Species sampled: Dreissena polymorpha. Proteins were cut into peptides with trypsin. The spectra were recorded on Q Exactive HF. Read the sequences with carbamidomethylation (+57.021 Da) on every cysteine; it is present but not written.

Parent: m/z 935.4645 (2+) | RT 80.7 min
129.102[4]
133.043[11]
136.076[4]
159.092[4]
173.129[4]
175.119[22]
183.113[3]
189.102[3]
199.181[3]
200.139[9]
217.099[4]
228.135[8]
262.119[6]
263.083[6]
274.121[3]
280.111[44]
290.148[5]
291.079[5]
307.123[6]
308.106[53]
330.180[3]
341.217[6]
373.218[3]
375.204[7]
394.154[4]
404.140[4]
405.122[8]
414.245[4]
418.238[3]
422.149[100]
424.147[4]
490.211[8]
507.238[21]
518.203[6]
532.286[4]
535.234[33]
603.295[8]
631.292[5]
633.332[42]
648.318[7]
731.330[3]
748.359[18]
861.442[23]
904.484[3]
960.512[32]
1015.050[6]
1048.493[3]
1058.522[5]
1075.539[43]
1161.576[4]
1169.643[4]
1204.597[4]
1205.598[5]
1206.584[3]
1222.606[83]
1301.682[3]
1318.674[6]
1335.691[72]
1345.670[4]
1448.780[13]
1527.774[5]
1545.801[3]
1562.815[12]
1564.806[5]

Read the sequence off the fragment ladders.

The neutral mass of the precursor (m/z 935.4645, 2+) is 1868.914 Da.

y series, reading in from the C-terminus, initial value water plus a proton (19.018):
y1 175.119: +156.101 = R
y2 290.148: +115.029 = D
y3 418.238: +128.090 = K
y4 532.286: +114.048 = N
y5 633.332: +101.046 = T
y6 748.359: +115.027 = D
y7 861.442: +113.083 = L/I
y8 960.512: +99.070 = V
y9 1075.539: +115.027 = D
y10 1222.606: +147.067 = F
y11 1335.691: +113.085 = L/I
y12 1448.780: +113.089 = L/I
y13 1562.815: +114.035 = N
What remains between the final y ion and the whole peptide (MH+)? 307.11 = a gap, perhaps C(+57.02) + F

b-ion ladder, read starting at the N-terminus, from a single proton (1.007):
b2 308.106: +307.099 = a gap, perhaps C(+57.02) + F
b3 422.149: +114.043 = N
b4 535.234: +113.085 = L/I
b5 648.318: +113.084 = L/I

So far the sequence reads <307.099>NLLFDVLDTNKDR, with masses in place of the unread parts. L = Leu or Ile.

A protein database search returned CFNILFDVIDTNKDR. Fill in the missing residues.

Gap 307.099 -> C[+57.0215]F (307.099)
The whole peptide comes to 1868.909 Da, against 1868.914 measured.

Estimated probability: 99%
What each peak is:
  133.043 a(1)
  175.119 y(1)
  200.139 int. NI-CO
  228.135 int. NI
  262.119 int. FN
  280.111 a(2)
  290.148 y(2)
  308.106 b(2)
  341.217 int. NIL
  375.204 int. FNI
  394.154 a(3)
  404.140 b(3)-H2O
  405.122 b(3)-NH3
  418.238 y(3)
  422.149 b(3)
  507.238 a(4)
  518.203 b(4)-NH3
  532.286 y(4)
  535.234 b(4)
  603.295 y(10)-NH3++
  631.292 b(5)-NH3
  633.332 y(5)
  648.318 b(5)
  731.330 y(6)-NH3
  748.359 y(6)
  861.442 y(7)
  960.512 y(8)
  1075.539 y(9)
  1204.597 y(10)-H2O
  1205.598 y(10)-H2O 13C
  1222.606 y(10)
  1318.674 y(11)-NH3
  1335.691 y(11)
  1448.780 y(12)
  1545.801 y(13)-NH3
  1562.815 y(13)